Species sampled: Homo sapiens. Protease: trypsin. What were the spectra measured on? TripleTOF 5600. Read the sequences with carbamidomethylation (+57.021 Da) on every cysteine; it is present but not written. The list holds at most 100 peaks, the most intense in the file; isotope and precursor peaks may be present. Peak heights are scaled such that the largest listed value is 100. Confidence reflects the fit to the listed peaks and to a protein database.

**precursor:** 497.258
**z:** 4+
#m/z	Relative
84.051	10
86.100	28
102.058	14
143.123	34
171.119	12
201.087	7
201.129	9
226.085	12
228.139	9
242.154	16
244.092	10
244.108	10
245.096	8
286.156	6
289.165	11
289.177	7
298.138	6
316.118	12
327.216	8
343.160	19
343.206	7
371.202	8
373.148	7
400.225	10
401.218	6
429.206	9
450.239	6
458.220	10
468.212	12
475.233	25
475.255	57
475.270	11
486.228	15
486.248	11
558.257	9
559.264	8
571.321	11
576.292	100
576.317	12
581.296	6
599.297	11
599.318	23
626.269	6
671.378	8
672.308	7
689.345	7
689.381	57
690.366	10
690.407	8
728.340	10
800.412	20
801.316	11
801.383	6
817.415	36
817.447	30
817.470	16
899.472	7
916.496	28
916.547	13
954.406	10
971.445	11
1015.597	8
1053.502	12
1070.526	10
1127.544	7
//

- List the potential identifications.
  GLAEDIENEVVQITWNR
Assignment confidence: 0.99

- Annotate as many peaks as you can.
  289.165 y2
475.233 y3
576.292 y4
689.381 y5
817.447 y6
916.496 y7
1015.597 y8
242.154 b3
371.202 b4
486.228 b5
599.297 b6
728.340 b7
971.445 b9
1070.526 b10
458.220 y3-NH3
671.378 y5-H2O
800.412 y6-NH3
400.225 y6-H2O++
899.472 y7-NH3
450.239 y7-NH3++
468.212 b5-H2O
581.296 b6-H2O
954.406 b9-NH3
1053.502 b10-NH3
201.087 int. AE
316.118 int. AED
86.100 immonium L/I

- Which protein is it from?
  116 kDa U5 small nuclear ribonucleoprotein component (EFTUD2, Q15029), residues 695 to 711.

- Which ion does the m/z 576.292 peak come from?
  m/z 576.292 is y4: the last 4 residues (TWNR), charge 1+.

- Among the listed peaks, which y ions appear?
  y2, y3, y4, y5, y6, y7 and y8.

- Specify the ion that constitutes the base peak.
  The peak at m/z 576.292 is y4: the last 4 residues (TWNR), charge 1+.